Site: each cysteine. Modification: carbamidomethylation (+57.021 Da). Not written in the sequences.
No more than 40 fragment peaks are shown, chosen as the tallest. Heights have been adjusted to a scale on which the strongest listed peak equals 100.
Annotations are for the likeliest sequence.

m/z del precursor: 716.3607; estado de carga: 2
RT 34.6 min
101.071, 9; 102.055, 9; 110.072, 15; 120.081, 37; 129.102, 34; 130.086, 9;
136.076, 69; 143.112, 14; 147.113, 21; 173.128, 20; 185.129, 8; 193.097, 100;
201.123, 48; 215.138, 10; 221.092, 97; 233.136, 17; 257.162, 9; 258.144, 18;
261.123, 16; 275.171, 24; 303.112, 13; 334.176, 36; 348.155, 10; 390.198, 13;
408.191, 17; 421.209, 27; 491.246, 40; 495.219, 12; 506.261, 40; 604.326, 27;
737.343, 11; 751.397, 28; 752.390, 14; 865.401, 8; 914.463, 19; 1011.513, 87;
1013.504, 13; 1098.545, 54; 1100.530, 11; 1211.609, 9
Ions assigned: immonium Q at 101.071 | immonium F at 120.081 | y1-H2O at 129.102 | y1-NH3 at 130.086 | immonium Y at 136.076 | y1 at 147.113 | IS-CO internal at 173.128 | a2 at 193.097 | IS internal at 201.123 | IT internal at 215.138 | b2 at 221.092 | y2-H2O at 257.162 | y2-NH3 at 258.144 | PY internal at 261.123 | y2 at 275.171 | b3 at 334.176 | SPY internal at 348.155 | y3 at 390.198 | PYF internal at 408.191 | b4 at 421.209 | y4 at 491.246 | y8 2+ at 506.261 | y5 at 604.326 | y6 at 751.397 | y7 at 914.463 | y8 at 1011.513 | y9 at 1098.545
Candidates, best first: {"GYISPYFITDQK": "99%"}
Mods: none | Molecular formula: C68H98N14O20 | Calculated monoisotopic mass: 1430.7082 Da | Precursor error: -0.9 ppm | Matched intensity: 86% | Bonds covered: 10 of 11 | Stretches of unproven order: G1-Y2

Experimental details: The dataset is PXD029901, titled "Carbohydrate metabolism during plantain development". The biological source of the sample is Musa AAB Group. The sample: material: fruit pulp; extract: phenol extraction, ammonium acetate precipitation, tryptic digest. Protease: trypsin. The mass spectrometer used for acquisition was Q Exactive.